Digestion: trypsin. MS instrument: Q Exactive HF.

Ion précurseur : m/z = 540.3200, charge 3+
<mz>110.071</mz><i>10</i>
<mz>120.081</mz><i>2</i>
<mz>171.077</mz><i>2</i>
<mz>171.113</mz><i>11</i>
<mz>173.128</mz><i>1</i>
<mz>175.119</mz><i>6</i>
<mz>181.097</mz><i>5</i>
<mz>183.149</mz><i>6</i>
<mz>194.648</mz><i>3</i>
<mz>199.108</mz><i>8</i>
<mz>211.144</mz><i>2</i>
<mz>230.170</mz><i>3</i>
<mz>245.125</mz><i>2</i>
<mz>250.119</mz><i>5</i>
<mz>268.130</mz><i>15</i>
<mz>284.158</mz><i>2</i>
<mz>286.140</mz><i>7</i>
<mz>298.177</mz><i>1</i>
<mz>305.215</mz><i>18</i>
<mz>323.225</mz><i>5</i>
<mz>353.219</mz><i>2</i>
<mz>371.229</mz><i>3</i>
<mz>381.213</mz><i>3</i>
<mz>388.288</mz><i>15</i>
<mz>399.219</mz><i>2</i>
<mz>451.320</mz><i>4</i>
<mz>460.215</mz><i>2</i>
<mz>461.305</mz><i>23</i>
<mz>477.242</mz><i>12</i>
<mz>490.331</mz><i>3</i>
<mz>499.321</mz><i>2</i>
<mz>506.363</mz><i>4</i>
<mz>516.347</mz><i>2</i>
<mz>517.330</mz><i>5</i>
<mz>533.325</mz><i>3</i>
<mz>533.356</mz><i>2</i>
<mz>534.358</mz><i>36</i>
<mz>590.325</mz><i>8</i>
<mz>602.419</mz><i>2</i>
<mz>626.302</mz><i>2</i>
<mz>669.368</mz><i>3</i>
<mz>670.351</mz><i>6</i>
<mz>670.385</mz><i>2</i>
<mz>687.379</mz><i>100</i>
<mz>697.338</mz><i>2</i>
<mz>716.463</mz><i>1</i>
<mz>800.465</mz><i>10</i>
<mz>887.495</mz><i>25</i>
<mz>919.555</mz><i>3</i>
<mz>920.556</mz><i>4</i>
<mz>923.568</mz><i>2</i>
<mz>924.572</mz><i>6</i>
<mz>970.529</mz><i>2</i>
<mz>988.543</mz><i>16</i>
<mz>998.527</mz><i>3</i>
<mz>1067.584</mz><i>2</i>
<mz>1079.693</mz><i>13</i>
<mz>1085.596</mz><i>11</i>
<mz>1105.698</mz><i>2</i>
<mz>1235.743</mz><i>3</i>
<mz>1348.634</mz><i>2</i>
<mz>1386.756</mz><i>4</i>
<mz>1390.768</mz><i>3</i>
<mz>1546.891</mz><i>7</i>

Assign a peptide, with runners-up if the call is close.
TK(+304.21)PTSLPISQSR (prob. 99%)

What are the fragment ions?
171.11  int(PT-28)
175.12  y1
181.10  int(PT-18)
183.15  int(LP-28)
199.11  int(PT)
211.14  int(LP)
245.13  y2-17
268.13  int(PTS-18)
286.14  int(PTS)
298.18  int(SLP)
305.22  cleaved tag
460.22  y4-17
477.24  y4
506.36  a2
516.35  b2-18
517.33  b2-17
534.36  b2
590.33  y5
669.37  y6-18
670.35  y6-17
687.38  y6
800.47  y7
887.50  y8
970.53  y9-18
988.54  y9
1067.58  y10-18
1085.60  y10